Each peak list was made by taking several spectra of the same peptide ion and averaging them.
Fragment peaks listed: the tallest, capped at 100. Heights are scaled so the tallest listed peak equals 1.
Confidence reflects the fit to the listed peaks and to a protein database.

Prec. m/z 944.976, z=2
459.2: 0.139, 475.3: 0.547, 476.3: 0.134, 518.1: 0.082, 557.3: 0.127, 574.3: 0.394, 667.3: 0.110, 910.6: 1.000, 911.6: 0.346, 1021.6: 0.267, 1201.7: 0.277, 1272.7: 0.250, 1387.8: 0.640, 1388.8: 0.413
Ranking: {"MADAIDAYQPDYVVL(+6)AK": "90%"}
Modifications: a heavy SILAC label on L15 | Chemical formula: C79[13C]6H131N19O27S | Theoretical neutral mass: 1887.9384 Da | Intensity explained: 68% | Backbone bonds with an ion: 4 of 16 | Protein: Formyltetrahydrofolate deformylase (purU, P37051) | Stretches of unproven order: M1-I5, Y8-Q9, P10-K17
Matched peaks: y8 910.6, y8 M+1 911.6, y9-NH3 1021.6, y10 1201.7, y11 1272.7, y12 1387.8, y12 M+1 1388.8

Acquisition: The sample was sourced from Escherichia coli. Fragmentation mode: HCD. The fragment scans are low resolution (about ±0.5 m/z).